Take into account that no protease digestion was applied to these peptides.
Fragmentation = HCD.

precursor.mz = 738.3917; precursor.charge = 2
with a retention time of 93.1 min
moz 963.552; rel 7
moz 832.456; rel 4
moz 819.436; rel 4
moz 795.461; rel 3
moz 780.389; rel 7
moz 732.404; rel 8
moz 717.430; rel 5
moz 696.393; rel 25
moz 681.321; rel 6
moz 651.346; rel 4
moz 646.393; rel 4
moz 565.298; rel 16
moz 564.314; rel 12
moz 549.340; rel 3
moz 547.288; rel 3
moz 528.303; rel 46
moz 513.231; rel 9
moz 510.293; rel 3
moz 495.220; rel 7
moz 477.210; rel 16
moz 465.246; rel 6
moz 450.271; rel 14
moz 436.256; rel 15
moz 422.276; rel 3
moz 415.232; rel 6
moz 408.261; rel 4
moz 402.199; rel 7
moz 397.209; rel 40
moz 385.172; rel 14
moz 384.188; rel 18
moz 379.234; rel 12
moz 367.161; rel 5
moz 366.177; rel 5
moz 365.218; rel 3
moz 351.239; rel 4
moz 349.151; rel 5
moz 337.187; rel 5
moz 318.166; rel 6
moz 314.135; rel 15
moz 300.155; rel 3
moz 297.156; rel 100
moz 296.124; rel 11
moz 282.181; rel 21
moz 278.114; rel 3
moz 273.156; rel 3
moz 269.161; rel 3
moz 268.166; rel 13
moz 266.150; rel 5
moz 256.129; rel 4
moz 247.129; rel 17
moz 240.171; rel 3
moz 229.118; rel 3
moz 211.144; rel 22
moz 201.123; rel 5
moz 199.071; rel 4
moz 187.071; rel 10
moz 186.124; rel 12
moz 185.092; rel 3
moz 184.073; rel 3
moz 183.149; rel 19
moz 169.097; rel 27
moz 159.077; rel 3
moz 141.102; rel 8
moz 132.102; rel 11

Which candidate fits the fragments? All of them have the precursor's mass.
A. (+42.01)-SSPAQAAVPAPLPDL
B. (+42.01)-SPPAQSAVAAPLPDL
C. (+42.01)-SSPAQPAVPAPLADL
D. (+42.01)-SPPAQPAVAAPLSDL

C ((+42.01)-SSPAQPAVPAPLADL).

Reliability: 0.99
Assigned peaks: 132.10 [y1 +L], 247.13 [y2 +D], 318.17 [y3 +A], 528.30 [y5 +PL], 696.39 [y7 +PA], 795.46 [y8 +V], 963.55 [y10 +PA], 314.14 [b3 +(+42.01)-SSP], 385.17 [b4 +A], 513.23 [b5 +Q], 681.32 [b7 +PA], 780.39 [b8 +V], 229.12 [y2-H2O], 300.16 [y3-H2O], 510.29 [y5-H2O], 199.07 [b2-H2O], 296.12 [b3-H2O], 367.16 [b4-H2O], 495.22 [b5-H2O], 256.13 [SPA internal], 266.15 [PAP internal], 268.17 [PAV internal], 282.18 [APL internal], 297.16 [PAQ internal], 365.22 [PAVP internal], 379.23 [PAPL internal], 384.19 [SPAQ internal], 397.21 [PLAD internal], 436.26 [PAVPA internal], 450.27 [PAPLA internal], 465.25 [PAQPA internal], 564.31 [PAQPAV internal], 565.30 [PAPLAD internal]